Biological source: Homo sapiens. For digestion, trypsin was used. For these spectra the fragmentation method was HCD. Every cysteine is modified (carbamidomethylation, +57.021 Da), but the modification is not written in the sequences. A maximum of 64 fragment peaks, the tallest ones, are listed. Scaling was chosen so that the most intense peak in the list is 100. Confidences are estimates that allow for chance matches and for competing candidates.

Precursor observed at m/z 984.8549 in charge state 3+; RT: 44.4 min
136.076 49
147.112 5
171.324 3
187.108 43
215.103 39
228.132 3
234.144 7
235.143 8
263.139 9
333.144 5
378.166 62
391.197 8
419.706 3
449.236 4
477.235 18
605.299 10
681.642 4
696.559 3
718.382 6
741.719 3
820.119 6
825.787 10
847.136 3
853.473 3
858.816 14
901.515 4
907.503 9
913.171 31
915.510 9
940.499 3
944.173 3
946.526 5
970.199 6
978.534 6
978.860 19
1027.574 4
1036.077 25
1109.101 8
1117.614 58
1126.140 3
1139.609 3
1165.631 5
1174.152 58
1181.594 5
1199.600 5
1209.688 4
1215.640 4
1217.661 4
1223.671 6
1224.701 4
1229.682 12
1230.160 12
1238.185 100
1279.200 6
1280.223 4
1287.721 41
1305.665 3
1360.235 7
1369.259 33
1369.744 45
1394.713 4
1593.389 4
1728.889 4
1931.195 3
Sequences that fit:
- DVYVQLYLQHLTARNRPPLPAGTNSK picked at isotope +1, probability 90%
Chemical formula: C132H211N39O38 | Theoretical neutral mass: 2950.5777 Da | Backbone bonds with an ion: 11 of 25 | From protein: Lamina-associated polypeptide 2, isoform alpha (TMPO, P42166) | Position in protein: 35-60 | Observed mass: 2951.543 Da (M+1 peak) | Order taken from the database: D1-V2, L8-Q9, H10-A21, T23-N24
Identified fragments:
1238.185,y22²⁺
378.166,b3
1174.152,y21²⁺
1117.614,y20²⁺
136.076,immonium Y
187.108,a2
1287.721,y23²⁺
215.103,b2
1369.259,y24²⁺
913.171,y24³⁺
1036.077,y19²⁺
978.860,parent-NH3³⁺
477.235,b4
858.816,y23³⁺
1229.682,y22-NH3²⁺
605.299,b5
263.139,internal VY
915.510,y17²⁺
235.143,internal VY-CO
391.197,internal YVQ
1109.101,y20-NH3²⁺
1360.235,y24-H2O²⁺
234.144,y2
1279.200,y23-NH3²⁺
1223.671,b21²⁺
978.534,parent-H2O³⁺
718.382,b6
1165.631,y21-NH3²⁺
147.112,y1
449.236,y4
1027.574,y19-NH3²⁺